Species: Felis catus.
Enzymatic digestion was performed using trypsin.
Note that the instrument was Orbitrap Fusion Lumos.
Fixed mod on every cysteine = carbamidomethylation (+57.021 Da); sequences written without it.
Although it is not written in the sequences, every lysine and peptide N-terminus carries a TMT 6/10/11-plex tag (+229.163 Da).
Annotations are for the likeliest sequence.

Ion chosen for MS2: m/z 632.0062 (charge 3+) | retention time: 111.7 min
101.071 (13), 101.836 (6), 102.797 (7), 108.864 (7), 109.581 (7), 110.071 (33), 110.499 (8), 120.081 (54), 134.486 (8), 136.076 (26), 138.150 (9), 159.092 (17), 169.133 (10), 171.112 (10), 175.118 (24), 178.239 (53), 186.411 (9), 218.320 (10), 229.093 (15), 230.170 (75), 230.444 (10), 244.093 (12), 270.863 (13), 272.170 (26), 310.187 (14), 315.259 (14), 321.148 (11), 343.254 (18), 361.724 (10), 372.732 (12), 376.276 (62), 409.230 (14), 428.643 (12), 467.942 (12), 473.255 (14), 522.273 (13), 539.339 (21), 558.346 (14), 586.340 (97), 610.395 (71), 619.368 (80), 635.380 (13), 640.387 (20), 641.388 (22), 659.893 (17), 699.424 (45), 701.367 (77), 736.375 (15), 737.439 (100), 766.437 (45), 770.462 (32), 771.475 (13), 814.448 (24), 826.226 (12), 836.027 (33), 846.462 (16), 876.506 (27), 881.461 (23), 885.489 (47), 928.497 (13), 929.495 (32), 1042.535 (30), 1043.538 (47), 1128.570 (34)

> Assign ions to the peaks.
101.071 -> immonium Q | 110.071 -> immonium H | 120.081 -> immonium F | 175.118 -> y1 | 230.170 -> cleaved tag | 272.170 -> y2 | 310.187 -> y5++ | 315.259 -> a1 | 343.254 -> b1 | 409.230 -> y3 | 558.346 -> a3 | 586.340 -> b3 | 619.368 -> y5 | 699.424 -> b4 | 766.437 -> y6 | 770.462 -> b5 | 881.461 -> y7 | 885.489 -> b6 | 1128.570 -> b8

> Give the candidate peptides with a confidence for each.
LNELADQDFPLHPR [99%]

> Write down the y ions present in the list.
y1, y2, y3, y5, y6 and y7.